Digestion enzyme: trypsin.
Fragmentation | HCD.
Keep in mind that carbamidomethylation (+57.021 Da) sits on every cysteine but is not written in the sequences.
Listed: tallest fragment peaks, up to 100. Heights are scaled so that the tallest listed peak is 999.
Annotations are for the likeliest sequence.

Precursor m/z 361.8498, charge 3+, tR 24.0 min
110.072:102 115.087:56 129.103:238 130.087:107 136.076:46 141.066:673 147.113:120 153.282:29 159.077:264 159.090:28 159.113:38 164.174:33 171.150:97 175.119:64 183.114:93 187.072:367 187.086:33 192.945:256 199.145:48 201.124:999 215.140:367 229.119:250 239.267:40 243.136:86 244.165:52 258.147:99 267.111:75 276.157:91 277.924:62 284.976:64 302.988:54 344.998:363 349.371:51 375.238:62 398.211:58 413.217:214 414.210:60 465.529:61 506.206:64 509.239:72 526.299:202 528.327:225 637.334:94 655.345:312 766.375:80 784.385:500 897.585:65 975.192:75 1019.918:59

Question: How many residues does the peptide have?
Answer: Its length is 9 residues.

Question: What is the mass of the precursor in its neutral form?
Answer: 1082.528 Da, which is the difference m/z − 1.00728 multiplied by 3.

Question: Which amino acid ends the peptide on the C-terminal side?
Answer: Lysine (K).

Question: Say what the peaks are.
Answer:
110.072 → Imm-H
129.103 → y1-H2O
130.087 → y1-NH3
147.113 → y1
159.077 → a2
187.072 → b2
258.147 → y2-H2O
276.157 → y2
413.217 → y3
509.239 → int. EELH
526.299 → y4
637.334 → y5-H2O
655.345 → y5
766.375 → y6-H2O
784.385 → y6

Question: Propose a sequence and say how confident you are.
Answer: ADLEELHEK
P(correct): 0.99

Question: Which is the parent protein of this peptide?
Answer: Ninein-like protein (NINL, Q9Y2I6), residues 677 to 685.

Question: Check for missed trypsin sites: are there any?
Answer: Zero.

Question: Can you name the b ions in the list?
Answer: b2.

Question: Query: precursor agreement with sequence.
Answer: That is an error of +2.9 ppm, since the calculated m/z is 361.8487.